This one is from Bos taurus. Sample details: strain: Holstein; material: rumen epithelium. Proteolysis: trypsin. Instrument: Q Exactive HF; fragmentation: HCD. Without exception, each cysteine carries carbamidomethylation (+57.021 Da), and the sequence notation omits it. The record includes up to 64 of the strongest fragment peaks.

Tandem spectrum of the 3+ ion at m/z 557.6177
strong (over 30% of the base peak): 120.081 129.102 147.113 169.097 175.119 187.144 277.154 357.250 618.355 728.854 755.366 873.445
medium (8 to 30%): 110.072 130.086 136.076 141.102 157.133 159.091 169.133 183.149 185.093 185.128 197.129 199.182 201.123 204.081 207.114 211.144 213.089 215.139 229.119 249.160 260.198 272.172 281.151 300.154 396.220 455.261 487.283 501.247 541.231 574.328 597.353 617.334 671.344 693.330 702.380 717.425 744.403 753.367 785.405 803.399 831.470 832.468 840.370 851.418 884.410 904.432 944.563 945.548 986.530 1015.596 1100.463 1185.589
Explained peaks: y_1 +K (147.11), y_2 +L (260.20), y_3 +P (357.25), y_5 +ME (617.33), y_7 +GE (803.40), y_11 (1185.59), y_12^2 +R (671.34), y_13^2 +D (728.85), y_14^2 +L (785.41), b_2 +TL (215.14), b_7 (755.37), y_1-18 (129.10), y_1-17 (130.09), b_2-18 (197.13), b_8-17 (851.42), a_2 (187.14), int(LGE) (300.15)
Sequence: TLDRPGDLGEMEPLK
Confidence: 99%
Also possible: none
Chemical formula: C71H119N19O25S
Mass error: -1.9 ppm
Share of listed intensity explained: 35%
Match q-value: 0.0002
Source protein: Catenin delta 1 (CTNND1, A0ABI0NUK1)
Species: Bos taurus
Observed mass: 1669.831 Da
Order taken from the database: P5-D7, G9-E10, M11-E12